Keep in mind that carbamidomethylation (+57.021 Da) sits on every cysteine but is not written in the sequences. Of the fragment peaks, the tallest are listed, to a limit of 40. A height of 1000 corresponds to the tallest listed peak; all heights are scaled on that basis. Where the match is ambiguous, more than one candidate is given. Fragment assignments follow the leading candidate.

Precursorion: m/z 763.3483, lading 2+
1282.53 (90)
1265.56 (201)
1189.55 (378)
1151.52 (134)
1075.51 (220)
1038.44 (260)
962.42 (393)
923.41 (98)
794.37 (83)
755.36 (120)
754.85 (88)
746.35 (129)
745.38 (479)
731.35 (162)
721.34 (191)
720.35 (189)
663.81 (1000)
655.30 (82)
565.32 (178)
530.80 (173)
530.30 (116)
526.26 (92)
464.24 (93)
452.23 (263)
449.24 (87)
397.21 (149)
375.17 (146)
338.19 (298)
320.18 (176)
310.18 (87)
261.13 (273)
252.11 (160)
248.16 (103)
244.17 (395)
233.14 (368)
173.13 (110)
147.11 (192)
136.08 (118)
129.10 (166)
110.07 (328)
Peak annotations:
ion	m/z
y1	147.11
y4	449.24
y7	794.37
y8	923.41
y9	1038.44
y10	1151.52
y11	1265.56
b2	261.13
b3	375.17
y1-H2O	129.10
a2	233.14
prec-CH4SO²⁺	731.35
Best match: M(ox)LNLDEDETSSQK (confidence 0.99)
Mods: oxidation on M1
Molecular formula: C60H100N16O28S
Calculated mass: 1524.6614 Da
Precursor mass error: +13.5 ppm
Share of listed intensity explained: 26%
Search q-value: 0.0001
Measured neutral mass: 1524.682 Da
Another precursor seems to contribute: SIHNISEGYESYK, charge 2, m/z 763.87; its peaks: y2 310.18, b3 338.19, y3 397.21, b4 452.23, b5 565.32, y6 746.35, y8 962.42, y9 1075.51, y10 1189.55

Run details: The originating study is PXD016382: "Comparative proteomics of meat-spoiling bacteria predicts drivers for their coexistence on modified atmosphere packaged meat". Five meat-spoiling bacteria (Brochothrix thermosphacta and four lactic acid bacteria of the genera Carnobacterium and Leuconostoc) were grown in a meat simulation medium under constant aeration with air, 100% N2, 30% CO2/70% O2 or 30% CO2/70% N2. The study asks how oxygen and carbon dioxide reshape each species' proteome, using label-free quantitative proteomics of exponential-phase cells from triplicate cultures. Sample conditions: material: bacterial cells; medium: meat simulation medium; time: exponential growth phase. The digest was prepared with trypsin. How were the spectra acquired? On Q Exactive HF-X, using HCD.